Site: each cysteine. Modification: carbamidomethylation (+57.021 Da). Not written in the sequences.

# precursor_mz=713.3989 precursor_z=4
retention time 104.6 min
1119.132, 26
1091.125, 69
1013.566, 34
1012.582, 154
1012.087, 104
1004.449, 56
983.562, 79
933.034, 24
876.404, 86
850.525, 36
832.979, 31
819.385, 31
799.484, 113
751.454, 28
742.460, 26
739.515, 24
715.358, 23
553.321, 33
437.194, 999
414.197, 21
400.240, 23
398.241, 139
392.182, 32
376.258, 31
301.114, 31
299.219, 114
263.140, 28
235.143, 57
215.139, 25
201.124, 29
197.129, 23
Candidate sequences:
1. NADLSITLGTSLQIRPSGNLPLATK(+114.03)R (0.30)
Measured neutral mass: 2849.566 Da
Peak assignments: b3+ (301.114) | y6++ (400.240) | b4+ (414.197) | b7+ (715.358) | y14++ (832.979) | y16++ (933.034) | y17++ (983.562) | y18++ (1012.087) | y18++ 13C (1012.582) | y20++ (1119.132)

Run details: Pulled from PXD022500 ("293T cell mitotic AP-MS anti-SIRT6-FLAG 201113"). The biological source of the sample is Homo sapiens. Recorded for this sample: strain: HEK293T; material: cells; treatment: paclitaxel (mitotic arrest); time: mitosis; medium: DMEM with 10% fetal bovine serum; extract: anti-FLAG immunoprecipitation, in-gel digest. Enzyme used for proteolysis: trypsin. Spectra were acquired by HCD fragmentation; the instrument was Q Exactive HF.